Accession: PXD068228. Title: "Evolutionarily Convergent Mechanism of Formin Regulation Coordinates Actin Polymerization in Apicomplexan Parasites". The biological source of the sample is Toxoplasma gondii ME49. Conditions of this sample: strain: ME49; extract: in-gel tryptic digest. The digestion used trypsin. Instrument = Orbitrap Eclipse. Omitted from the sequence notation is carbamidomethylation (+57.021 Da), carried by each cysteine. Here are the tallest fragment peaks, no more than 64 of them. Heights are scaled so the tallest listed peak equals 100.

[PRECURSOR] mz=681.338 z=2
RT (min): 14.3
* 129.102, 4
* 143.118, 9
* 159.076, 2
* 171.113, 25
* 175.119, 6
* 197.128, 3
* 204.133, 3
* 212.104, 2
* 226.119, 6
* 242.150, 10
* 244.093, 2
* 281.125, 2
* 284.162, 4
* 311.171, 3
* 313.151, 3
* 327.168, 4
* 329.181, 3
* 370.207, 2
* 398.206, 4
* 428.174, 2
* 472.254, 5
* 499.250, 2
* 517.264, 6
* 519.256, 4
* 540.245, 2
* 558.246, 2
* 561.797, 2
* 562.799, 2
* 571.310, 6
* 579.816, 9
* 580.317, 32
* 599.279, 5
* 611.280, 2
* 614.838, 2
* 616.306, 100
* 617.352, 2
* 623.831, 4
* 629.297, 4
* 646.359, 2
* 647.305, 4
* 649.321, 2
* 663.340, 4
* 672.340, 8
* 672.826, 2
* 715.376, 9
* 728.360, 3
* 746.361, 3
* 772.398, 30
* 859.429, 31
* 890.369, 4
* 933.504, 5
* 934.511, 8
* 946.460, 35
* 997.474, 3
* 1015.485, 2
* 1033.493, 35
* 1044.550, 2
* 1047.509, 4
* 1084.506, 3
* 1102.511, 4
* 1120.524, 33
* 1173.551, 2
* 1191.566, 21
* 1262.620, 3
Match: VAASSSSGVPSQER, probability 99%
Molecular formula: C54H92N18O23
Theoretical neutral mass: 1360.6583 Da
Cleavages seen: 10 of 13
Organism: Toxoplasma gondii
Neutral mass: 1360.661 Da
Residues the ladder does not order: V1-A2, S11-E13
Fragment matches: 143.118 -> a2, 159.076 -> AS internal, 171.113 -> b2, 175.119 -> y1, 197.128 -> VP internal, 242.150 -> b3, 284.162 -> VPS internal, 311.171 -> b4-H2O, 313.151 -> PSQ internal, 329.181 -> b4, 398.206 -> b5-H2O, 519.256 -> y4, 599.279 -> y5-NH3, 616.306 -> y5, 629.297 -> b8-H2O, 647.305 -> b8, 672.340 -> p-H2O(2+), 672.826 -> p-NH3(2+), 715.376 -> y6, 728.360 -> b9-H2O, 746.361 -> b9, 772.398 -> y7, 859.429 -> y8, 946.460 -> y9, 1015.485 -> y10-H2O, 1033.493 -> y10, 1102.511 -> y11-H2O, 1120.524 -> y11, 1173.551 -> y12-H2O, 1191.566 -> y12